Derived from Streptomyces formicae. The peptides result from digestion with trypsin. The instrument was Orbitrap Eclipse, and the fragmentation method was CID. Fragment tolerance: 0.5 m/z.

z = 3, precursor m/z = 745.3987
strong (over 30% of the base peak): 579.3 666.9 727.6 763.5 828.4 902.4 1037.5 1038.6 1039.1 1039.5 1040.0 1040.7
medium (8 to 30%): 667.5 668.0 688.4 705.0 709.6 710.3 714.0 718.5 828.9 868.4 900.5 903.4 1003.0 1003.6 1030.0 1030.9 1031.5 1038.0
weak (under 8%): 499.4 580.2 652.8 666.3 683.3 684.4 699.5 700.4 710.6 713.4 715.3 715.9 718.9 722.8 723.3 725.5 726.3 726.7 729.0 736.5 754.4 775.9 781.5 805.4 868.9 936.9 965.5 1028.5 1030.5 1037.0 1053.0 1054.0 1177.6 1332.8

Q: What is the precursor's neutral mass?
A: The value is 2233.174 Da, the product of (m/z − 1.00728) and 3.

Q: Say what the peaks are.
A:
579.3	y5
805.4	y7 +PE
902.4	y8 +P
775.9	y11^2 +SEK[TMTpro]
868.4	y13^2 +GQ
936.9	y14^2 +H
499.4	b2 +[TMTpro]-GH
684.4	b4 +GQ
900.5	b6 +SE
1332.8	b7 +K[TMTpro]
666.9	b7^2
715.3	b8^2 +P
828.4	b10^2 +PE
1030.5	b14^2
666.3	b4-18
754.4	b5-17
580.2	y5 13C
903.4	y8 13C

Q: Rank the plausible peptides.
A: [TMTpro]-GHGQSEK[TMTpro]PPEGPYSR
Reliability: 99%
Other contenders: none in contention

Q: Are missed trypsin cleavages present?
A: No.